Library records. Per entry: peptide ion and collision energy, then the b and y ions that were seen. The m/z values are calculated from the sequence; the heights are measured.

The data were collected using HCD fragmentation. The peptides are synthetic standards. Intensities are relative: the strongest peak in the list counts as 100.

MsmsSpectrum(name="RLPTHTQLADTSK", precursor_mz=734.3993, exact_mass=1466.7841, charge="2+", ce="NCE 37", peaks={
    147.113: (87, "y1"),
    234.145: (81, "y2"),
    335.193: (72, "y3"),
    353.703: (27, "b6(2+)"),
    417.733: (100, "b7(2+)"),
    450.219: (31, "y4"),
    468.293: (22, "b4"),
    474.275: (64, "b8(2+)"),
    509.793: (19, "b9(2+)"),
    567.307: (58, "b10(2+)"),
    605.352: (31, "b5"),
    706.399: (23, "b6"),
    834.458: (29, "b7"),
    1133.606: (89, "b10")
})

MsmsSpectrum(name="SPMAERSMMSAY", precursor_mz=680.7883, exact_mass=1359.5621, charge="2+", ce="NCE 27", peaks={
    182.081: (100, "y1"),
    185.092: (3, "b2"),
    253.118: (14, "y2"),
    316.133: (3, "b3"),
    340.150: (3, "y3"),
    445.697: (4, "b8(2+)"),
    511.217: (7, "b9(2+)"),
    554.733: (13, "b10(2+)"),
    637.272: (6, "y11(2+)"),
    672.313: (5, "b6"),
    759.345: (3, "b7"),
    845.364: (3, "y7"),
    890.386: (13, "b8"),
    974.407: (8, "y8"),
    1021.426: (23, "b9"),
    1045.444: (14, "y9"),
    1108.458: (18, "b10"),
    1176.485: (12, "y10")
})

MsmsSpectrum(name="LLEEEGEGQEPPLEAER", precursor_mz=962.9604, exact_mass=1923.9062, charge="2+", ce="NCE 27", peaks={
    175.119: (4, "y1"),
    227.175: (11, "b2"),
    304.162: (4, "y2"),
    356.218: (6, "b3"),
    375.199: (13, "y3"),
    485.261: (7, "b4"),
    504.241: (9, "y4"),
    614.303: (6, "b5"),
    617.325: (1, "y5"),
    656.312: (1, "y12(2+)"),
    671.325: (4, "b6"),
    714.378: (9, "y6"),
    720.834: (1, "y13(2+)"),
    785.355: (1, "y14(2+)"),
    800.367: (8, "b7"),
    811.431: (100, "y7"),
    849.876: (2, "y15(2+)"),
    857.389: (3, "b8"),
    906.418: (1, "y16(2+)"),
    940.473: (21, "y8"),
    985.447: (7, "b9"),
    1068.532: (6, "y9"),
    1114.490: (17, "b10"),
    1125.553: (26, "y10"),
    1211.543: (1, "b11"),
    1254.596: (7, "y11"),
    1311.618: (21, "y12"),
    1421.679: (1, "b13"),
    1440.660: (9, "y13"),
    1550.722: (1, "b14"),
    1569.703: (4, "y14"),
    1698.745: (2, "y15")
})

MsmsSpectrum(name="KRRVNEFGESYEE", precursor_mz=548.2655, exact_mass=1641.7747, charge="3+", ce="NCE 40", peaks={
    148.060: (100, "y1"),
    277.103: (4, "y2"),
    285.203: (1, "b2"),
    327.712: (4, "b5(2+)"),
    392.233: (13, "b6(2+)"),
    441.304: (2, "b3"),
    465.767: (4, "b7(2+)"),
    494.278: (13, "b8(2+)"),
    558.799: (61, "b9(2+)"),
    602.315: (41, "b10(2+)"),
    683.847: (16, "b11(2+)"),
    748.368: (19, "b12(2+)"),
    783.458: (1, "b6")
})

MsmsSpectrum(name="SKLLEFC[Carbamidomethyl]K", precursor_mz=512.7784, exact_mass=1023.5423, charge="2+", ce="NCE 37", peaks={
    147.113: (100, "y1"),
    216.134: (33, "b2"),
    307.143: (44, "y2"),
    329.218: (14, "b3"),
    454.212: (28, "y3"),
    583.254: (19, "y4"),
    696.339: (22, "y5"),
    809.423: (35, "y6")
})

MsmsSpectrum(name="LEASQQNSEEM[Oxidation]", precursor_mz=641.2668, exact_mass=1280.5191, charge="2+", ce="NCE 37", peaks={
    166.053: (100, "y1"),
    243.134: (59, "b2"),
    295.096: (22, "y2"),
    314.171: (15, "b3"),
    401.203: (5, "b4"),
    424.138: (9, "y3"),
    511.170: (4, "y4"),
    529.262: (6, "b5"),
    625.213: (2, "y5"),
    657.320: (3, "b6"),
    771.363: (2, "b7"),
    858.395: (1, "b8")
})

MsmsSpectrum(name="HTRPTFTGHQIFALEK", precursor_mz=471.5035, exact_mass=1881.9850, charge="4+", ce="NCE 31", peaks={
    147.113: (37, "y1"),
    198.111: (2, "b3(2+)"),
    239.114: (3, "b2"),
    276.155: (19, "y2"),
    304.176: (4, "y5(2+)"),
    345.842: (14, "b9(3+)"),
    388.528: (100, "b10(3+)"),
    389.239: (15, "y3"),
    395.215: (3, "b3"),
    421.219: (9, "b7(2+)"),
    426.223: (36, "b11(3+)"),
    449.730: (39, "b8(2+)"),
    460.277: (29, "y4"),
    475.246: (21, "b12(3+)"),
    498.925: (14, "b13(3+)"),
    518.260: (59, "b9(2+)"),
    521.788: (2, "y9(2+)"),
    572.311: (2, "y10(2+)"),
    582.289: (56, "b10(2+)"),
    582.649: (7, "y15(3+)"),
    607.345: (59, "y5"),
    638.831: (22, "b11(2+)"),
    696.370: (2, "y12(2+)"),
    712.365: (15, "b12(2+)"),
    720.429: (29, "y6"),
    740.384: (5, "b6"),
    747.884: (25, "b13(2+)"),
    804.426: (2, "b14(2+)"),
    841.432: (3, "b7"),
    848.488: (7, "y7"),
    898.453: (33, "b8"),
    1035.512: (4, "b9")
})

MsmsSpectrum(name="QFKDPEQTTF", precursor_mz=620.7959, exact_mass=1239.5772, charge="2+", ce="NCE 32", peaks={
    166.086: (81, "y1"),
    267.134: (100, "y2"),
    276.134: (11, "b2"),
    368.182: (9, "y3"),
    373.179: (7, "b6(2+)"),
    404.229: (3, "b3"),
    437.209: (6, "b7(2+)"),
    483.232: (14, "y8(2+)"),
    519.256: (19, "b4"),
    722.336: (10, "y6"),
    745.352: (23, "b6"),
    873.410: (16, "b7"),
    965.457: (17, "y8"),
    974.458: (12, "b8"),
    1075.505: (4, "b9")
})

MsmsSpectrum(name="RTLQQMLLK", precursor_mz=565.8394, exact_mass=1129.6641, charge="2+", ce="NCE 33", peaks={
    147.113: (57, "y1"),
    250.153: (8, "b4(2+)"),
    258.156: (1, "b2"),
    260.197: (44, "y2"),
    314.182: (34, "b5(2+)"),
    371.240: (6, "b3"),
    373.281: (10, "y3"),
    379.703: (15, "b6(2+)"),
    436.245: (5, "b7(2+)"),
    492.787: (1, "b8(2+)"),
    499.299: (20, "b4"),
    504.321: (5, "y4"),
    627.357: (86, "b5"),
    632.380: (2, "y5"),
    758.398: (91, "b6"),
    760.439: (2, "y6"),
    871.482: (100, "b7"),
    873.523: (2, "y7"),
    974.570: (3, "y8"),
    984.566: (49, "b8")
})